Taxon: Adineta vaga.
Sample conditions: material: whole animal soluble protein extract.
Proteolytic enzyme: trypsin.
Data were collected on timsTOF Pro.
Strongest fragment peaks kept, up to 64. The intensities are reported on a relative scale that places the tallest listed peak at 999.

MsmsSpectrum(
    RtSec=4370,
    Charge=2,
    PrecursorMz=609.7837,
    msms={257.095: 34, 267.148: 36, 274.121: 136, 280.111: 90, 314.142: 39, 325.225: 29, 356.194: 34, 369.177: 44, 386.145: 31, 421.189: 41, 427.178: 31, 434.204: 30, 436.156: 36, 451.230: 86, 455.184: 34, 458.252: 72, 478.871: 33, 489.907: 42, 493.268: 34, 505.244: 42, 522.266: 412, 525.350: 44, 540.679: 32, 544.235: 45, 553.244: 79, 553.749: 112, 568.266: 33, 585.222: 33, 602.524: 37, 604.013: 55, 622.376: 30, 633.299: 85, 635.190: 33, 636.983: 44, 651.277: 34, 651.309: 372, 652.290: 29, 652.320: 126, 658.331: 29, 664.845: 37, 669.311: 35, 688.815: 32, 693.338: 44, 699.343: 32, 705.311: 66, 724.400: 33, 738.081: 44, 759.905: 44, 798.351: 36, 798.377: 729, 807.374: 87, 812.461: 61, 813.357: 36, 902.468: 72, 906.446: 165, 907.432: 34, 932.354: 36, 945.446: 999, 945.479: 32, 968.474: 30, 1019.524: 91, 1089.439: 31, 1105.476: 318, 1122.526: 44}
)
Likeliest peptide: VC[Propionamide]FFEAFER (confidence 75%)
Measured neutral mass: 1217.553 Da
Fragment annotation: 945.446 (y7), 798.377 (y6), 522.266 (y4), 651.309 (y5), 274.121 (b2), 451.230 (y3), 633.299 (y5-18), 505.244 (y4-17), 421.189 (b3), 434.204 (y3-17)